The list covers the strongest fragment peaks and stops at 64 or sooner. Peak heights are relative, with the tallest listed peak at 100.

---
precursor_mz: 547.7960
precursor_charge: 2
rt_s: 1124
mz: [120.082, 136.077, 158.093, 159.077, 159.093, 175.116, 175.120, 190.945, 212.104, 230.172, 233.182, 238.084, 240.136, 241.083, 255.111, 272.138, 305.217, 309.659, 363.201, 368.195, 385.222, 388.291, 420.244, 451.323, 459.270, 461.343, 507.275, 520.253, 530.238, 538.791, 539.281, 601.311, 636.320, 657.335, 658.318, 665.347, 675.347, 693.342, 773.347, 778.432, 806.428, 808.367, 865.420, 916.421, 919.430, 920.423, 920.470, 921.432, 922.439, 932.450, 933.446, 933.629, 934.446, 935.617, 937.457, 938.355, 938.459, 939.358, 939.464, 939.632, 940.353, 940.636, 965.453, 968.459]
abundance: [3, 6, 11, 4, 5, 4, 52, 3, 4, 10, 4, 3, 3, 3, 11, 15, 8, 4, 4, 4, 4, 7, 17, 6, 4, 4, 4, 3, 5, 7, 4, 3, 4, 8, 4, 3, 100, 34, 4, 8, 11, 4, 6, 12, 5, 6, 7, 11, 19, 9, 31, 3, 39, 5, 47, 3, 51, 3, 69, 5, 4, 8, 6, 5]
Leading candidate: (tmtpro)-DESGLNR (prob. 85%)
Formula: C38[13C]7H76N12[15N]2O17
Calculated monoisotopic mass: 1093.5688 Da
Precursor error: +7.9 ppm
Share of listed intensity explained: 40%
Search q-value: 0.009
Residues the ladder does not order: E2-S3
Fragment assignments: 158.093 is y1-17 | 175.120 is y1 | 272.138 is y2-17 | 305.217 is cleaved tag | 385.222 is y3-17 | 420.244 is b1 | 459.270 is y4 | 538.791 is p-18(2+) | 539.281 is p-17(2+) | 636.320 is b3 | 657.335 is y6-18 | 658.318 is y6-17 | 665.347 is a4 | 675.347 is y6 | 693.342 is b4 | 778.432 is a5 | 806.428 is b5 | 920.470 is b6

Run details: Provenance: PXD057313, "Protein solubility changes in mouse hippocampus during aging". Origin (species): Mus musculus. Conditions of this sample: run type: fraction series; material: hippocampus; fraction: 11. Protease for the digest: trypsin. Spectra were acquired by HCD fragmentation; the instrument was Orbitrap Exploris 480.